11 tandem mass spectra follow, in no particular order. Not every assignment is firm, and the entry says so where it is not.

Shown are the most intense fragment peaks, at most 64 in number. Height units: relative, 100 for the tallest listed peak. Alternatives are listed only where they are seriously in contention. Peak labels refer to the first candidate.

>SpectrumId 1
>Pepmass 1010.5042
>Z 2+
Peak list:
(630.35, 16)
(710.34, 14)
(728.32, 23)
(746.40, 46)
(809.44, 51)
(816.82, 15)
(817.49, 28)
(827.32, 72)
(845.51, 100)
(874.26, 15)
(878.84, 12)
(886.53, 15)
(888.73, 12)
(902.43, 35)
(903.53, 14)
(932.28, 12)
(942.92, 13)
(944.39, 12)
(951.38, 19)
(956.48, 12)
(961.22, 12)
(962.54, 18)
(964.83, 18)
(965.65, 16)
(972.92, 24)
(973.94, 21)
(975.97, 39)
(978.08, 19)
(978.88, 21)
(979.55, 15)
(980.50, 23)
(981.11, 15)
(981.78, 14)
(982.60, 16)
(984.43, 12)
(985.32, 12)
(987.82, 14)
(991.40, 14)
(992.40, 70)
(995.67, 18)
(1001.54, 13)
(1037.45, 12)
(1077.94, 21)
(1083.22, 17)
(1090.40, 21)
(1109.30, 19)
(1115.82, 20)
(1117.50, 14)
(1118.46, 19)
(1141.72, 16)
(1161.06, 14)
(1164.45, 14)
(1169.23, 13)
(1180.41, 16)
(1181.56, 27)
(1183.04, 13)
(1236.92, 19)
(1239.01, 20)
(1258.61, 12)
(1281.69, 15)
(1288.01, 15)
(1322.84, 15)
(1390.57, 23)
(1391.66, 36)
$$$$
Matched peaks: -
Matches: not identified

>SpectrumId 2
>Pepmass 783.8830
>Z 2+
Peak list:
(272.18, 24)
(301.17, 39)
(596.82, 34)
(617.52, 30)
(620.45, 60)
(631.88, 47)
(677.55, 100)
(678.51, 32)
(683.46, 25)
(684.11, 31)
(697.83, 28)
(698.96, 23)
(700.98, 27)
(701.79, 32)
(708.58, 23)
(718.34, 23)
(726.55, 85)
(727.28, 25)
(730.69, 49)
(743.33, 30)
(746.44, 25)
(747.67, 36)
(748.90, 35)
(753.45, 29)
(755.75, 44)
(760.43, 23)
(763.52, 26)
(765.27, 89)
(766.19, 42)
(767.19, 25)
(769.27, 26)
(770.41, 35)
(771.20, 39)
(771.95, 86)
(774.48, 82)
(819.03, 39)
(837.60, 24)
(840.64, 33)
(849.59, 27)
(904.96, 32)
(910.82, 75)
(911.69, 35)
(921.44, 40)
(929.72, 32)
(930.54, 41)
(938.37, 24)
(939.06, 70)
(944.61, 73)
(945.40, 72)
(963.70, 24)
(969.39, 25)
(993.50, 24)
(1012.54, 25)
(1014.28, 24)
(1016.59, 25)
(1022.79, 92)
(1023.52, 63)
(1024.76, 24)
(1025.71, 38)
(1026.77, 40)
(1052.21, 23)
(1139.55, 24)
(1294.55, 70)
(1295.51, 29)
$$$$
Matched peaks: -
Matches: no peptide assigned

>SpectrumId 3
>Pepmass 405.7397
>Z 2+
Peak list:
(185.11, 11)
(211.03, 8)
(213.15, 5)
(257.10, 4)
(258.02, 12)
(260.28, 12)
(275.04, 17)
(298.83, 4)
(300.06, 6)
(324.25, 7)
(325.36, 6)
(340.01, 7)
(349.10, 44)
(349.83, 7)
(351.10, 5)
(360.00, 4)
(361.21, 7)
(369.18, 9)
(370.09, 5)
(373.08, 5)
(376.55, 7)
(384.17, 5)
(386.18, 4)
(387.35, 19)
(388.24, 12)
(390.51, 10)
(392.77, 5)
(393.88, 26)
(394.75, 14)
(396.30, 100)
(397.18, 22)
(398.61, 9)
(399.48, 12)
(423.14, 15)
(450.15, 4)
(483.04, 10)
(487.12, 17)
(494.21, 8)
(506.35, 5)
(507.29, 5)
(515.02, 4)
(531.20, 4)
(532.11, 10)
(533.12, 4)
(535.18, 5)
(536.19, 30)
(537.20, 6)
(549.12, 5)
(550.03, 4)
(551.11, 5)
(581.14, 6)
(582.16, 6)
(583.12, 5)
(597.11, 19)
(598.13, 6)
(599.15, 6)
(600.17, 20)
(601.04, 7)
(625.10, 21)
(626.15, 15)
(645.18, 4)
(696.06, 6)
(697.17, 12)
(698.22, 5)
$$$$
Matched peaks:
275.04  y2 +QK
487.12  y4 +PD
600.17  y5 +L
697.17  y6 +P
349.10  y6^2+
211.03  b2 +LP
324.25  b3 +L
536.19  b5 +PD
257.10  y2-H2O
258.02  y2-NH3
373.08  y3-NH3
396.30  parent-H2O^2+
537.20  b5 13C
601.04  y5 13C
698.22  y6 13C
Matches:
* LPLPDQK, probability 75%

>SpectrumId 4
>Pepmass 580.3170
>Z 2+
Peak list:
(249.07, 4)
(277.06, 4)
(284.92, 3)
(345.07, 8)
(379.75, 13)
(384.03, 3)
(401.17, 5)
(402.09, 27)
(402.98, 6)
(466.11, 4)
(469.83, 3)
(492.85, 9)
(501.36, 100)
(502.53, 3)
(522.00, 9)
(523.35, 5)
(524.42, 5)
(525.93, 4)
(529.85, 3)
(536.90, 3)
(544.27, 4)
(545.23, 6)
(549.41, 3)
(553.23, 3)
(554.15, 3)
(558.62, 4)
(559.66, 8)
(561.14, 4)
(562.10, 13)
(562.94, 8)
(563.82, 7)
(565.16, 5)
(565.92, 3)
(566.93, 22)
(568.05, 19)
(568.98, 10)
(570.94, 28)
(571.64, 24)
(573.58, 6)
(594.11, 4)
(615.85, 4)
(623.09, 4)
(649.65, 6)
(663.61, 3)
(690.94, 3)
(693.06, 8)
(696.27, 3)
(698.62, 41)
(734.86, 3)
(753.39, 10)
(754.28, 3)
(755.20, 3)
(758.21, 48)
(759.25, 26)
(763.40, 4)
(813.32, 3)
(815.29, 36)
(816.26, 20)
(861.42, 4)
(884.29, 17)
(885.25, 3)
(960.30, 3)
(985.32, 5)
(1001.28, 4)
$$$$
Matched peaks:
401.17  y3 +LIR
758.21  y6 +PPY
379.75  y6^2+
815.29  y7 +G
501.36  y8^2+ +W
345.07  b3 +SAW
402.09  b4 +G
384.03  b4-H2O
402.98  b4 13C
816.26  y7 13C
Matches:
* SAWGPPYLIR, probability 85%
From protein: Methyltransferase type 11 domain-containing protein (KP509_15G068100, A0A8T2T4F8)
Taxon: Ceratopteris richardii
Order not shown by the fragments: S1-A2, P5-Y7, L8-R10

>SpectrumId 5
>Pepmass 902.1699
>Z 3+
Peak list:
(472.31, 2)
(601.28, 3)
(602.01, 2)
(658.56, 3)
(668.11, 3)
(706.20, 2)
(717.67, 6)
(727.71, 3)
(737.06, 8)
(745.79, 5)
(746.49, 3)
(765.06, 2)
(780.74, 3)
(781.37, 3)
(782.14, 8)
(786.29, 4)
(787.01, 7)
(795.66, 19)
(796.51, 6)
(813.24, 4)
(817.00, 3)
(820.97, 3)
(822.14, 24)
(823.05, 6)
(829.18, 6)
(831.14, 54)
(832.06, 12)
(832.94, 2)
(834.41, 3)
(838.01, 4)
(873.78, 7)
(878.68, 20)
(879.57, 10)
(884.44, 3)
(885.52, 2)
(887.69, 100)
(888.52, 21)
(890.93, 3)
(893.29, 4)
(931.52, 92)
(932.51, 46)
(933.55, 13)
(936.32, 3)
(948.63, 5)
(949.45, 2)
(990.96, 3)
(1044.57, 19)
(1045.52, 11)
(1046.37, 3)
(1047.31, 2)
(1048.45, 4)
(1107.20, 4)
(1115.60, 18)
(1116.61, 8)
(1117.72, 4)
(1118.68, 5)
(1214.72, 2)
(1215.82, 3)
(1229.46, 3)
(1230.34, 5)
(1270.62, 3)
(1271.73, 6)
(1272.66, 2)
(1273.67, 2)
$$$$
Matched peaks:
834.41  y8
931.52  y9 +P
1044.57  y10 +I
1115.60  y11 +A
1214.72  y12 +V
1271.73  y13 +G
948.63  b9
1118.68  b11 +VA
795.66  b16^2+
831.14  b17^2+ +A
887.69  b18^2+ +I
1107.20  b23^2+
822.14  b17-H2O^2+
878.68  b18-H2O^2+
932.51  y9 13C
949.45  b9 13C
1045.52  y10 13C
1116.61  y11 13C
1272.66  y13 13C
Matches:
* PASEITHLVVATLTGVAIPGADVMLTK, probability 90%
Order not shown by the fragments: P1-V9, V10-A11, T12-T14, G20-V23, M24-K27

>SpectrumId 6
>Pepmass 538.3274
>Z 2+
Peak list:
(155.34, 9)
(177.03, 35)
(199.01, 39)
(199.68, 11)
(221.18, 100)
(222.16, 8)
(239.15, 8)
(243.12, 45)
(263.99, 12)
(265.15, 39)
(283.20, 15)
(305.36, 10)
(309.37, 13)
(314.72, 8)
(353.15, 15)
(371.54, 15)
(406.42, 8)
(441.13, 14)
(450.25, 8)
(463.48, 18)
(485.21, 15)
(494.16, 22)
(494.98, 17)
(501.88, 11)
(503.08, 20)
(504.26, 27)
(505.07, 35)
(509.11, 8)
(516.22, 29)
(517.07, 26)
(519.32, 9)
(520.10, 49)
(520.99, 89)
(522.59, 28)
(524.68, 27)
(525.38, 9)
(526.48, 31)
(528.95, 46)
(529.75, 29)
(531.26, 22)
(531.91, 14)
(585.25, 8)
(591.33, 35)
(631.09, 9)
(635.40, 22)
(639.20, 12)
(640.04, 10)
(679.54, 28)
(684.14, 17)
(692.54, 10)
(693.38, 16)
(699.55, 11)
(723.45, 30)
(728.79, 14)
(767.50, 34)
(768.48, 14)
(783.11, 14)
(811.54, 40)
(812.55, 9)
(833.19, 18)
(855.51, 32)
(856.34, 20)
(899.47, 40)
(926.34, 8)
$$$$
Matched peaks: -
Matches: no reliable match

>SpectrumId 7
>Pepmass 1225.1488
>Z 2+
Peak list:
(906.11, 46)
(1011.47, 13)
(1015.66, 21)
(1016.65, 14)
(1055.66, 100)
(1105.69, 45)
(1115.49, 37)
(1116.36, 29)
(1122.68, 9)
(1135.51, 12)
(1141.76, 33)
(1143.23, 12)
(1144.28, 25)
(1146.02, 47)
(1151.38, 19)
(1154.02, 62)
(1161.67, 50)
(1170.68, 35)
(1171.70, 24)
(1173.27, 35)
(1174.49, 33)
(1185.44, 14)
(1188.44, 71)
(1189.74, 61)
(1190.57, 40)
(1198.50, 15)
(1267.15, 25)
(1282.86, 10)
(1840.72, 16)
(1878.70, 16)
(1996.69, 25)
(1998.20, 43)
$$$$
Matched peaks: -
Matches: no confident match

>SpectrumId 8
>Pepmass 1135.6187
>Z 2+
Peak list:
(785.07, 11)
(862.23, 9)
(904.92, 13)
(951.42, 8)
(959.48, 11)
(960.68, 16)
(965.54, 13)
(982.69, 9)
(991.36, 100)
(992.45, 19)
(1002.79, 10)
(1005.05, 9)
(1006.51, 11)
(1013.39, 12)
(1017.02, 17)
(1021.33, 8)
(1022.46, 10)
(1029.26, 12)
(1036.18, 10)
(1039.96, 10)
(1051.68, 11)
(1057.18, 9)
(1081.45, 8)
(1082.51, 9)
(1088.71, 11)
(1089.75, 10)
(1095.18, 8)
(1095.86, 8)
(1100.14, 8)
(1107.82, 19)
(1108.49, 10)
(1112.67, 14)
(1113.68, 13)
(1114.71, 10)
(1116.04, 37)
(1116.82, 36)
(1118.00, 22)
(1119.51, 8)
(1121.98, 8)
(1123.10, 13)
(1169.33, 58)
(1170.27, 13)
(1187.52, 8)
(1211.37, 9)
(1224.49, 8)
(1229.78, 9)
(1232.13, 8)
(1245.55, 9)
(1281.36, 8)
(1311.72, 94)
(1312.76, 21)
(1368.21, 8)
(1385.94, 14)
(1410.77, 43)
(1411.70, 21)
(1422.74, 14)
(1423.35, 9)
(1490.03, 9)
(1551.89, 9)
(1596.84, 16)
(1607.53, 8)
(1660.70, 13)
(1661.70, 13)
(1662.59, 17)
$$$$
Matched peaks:
1311.72  y12
1410.77  y13 +V
1596.84  y15 +SV
1005.05  y19^2+
959.48  b10
1312.76  y12 13C
1411.70  y13 13C
Matches:
* FGGDSPLSVVPVLTQGEVVIEK, probability 40%

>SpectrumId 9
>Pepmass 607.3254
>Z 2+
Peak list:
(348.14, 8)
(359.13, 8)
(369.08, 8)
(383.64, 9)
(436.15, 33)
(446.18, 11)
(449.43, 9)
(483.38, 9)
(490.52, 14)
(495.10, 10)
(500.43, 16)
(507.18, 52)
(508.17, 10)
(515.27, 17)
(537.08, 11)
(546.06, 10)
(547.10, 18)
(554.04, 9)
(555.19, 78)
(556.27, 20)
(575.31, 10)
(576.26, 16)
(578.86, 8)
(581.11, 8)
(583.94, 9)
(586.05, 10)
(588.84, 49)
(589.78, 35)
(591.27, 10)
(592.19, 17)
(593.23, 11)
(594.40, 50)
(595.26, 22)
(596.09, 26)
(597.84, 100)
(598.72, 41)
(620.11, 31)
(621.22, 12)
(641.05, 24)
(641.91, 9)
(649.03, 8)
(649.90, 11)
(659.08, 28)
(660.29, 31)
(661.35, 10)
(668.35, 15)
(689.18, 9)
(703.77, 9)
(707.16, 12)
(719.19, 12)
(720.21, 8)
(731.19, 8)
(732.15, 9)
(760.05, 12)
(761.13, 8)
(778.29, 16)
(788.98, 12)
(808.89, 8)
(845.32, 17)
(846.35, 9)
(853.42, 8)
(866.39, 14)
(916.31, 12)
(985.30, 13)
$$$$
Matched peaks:
436.15  y3 +NM(+15.99)R
507.18  y4 +A
620.11  y5 +I
719.19  y6 +V
866.39  y7 +F
348.14  b3 +SIF
495.10  b4 +F
594.40  b5 +V
778.29  b7 +IA
576.26  b5-H2O
597.84  parent-H2O^2+
508.17  y4 13C
595.26  b5 13C
621.22  y5 13C
Matches:
* SIFFVIANM(+15.99)R, probability 40%

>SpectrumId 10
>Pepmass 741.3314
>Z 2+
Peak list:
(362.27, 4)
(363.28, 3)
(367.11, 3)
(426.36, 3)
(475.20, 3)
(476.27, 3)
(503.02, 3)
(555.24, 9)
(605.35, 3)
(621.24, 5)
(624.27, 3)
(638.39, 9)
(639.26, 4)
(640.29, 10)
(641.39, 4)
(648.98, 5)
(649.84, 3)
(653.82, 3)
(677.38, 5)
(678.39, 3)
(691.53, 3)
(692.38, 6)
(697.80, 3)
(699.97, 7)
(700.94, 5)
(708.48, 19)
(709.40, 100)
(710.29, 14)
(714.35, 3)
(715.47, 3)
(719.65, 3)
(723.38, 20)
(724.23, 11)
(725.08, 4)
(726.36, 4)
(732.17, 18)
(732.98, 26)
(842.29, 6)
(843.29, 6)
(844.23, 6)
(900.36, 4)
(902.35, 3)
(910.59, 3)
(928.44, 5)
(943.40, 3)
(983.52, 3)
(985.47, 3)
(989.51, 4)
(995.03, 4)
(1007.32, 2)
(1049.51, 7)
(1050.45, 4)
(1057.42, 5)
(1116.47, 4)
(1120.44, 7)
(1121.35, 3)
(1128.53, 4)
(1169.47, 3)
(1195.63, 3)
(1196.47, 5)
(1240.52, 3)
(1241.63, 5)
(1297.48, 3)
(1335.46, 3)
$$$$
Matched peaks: -
Matches: not identified

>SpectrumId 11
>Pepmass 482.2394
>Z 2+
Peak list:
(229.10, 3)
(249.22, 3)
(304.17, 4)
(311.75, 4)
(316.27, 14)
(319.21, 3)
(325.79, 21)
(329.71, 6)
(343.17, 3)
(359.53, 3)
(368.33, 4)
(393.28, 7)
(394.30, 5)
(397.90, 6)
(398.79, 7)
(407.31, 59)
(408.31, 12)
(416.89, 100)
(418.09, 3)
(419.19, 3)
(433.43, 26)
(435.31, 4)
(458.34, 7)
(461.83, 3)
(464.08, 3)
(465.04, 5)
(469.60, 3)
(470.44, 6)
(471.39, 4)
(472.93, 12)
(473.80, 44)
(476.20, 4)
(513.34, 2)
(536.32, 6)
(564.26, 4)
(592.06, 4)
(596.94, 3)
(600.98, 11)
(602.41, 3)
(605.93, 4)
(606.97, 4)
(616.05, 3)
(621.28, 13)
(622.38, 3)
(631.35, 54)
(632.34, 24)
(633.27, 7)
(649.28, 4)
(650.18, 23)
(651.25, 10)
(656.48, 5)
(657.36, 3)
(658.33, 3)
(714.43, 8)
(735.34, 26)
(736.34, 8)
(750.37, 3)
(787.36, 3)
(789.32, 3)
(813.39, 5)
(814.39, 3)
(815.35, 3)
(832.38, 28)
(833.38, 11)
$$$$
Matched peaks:
304.17  y2 +ER
564.26  y4 +FL
621.28  y5 +G
735.34  y6 +N
832.38  y7 +P
416.89  y7^2+
229.10  b2 +MP
343.17  b3 +N
789.32  b7
622.38  y5 13C
736.34  y6 13C
833.38  y7 13C
Matches:
* MPNGFLER, probability 95%
From protein: Ferredoxin--nitrite reductase, chloroplastic (KP509_19G051000, A0A8T2SM98)
Taxon: Ceratopteris richardii
Order not shown by the fragments: F5-L6

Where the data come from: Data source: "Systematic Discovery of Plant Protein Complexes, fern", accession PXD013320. Sample organism: Ceratopteris richardii. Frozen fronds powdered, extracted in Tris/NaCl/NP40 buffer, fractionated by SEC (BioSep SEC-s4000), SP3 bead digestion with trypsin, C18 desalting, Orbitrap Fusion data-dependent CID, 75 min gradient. Proteolysis was carried out with trypsin. The mass spectrometer used for acquisition was Orbitrap Fusion. Low-resolution MS/MS; allow 0.5 m/z on fragment masses.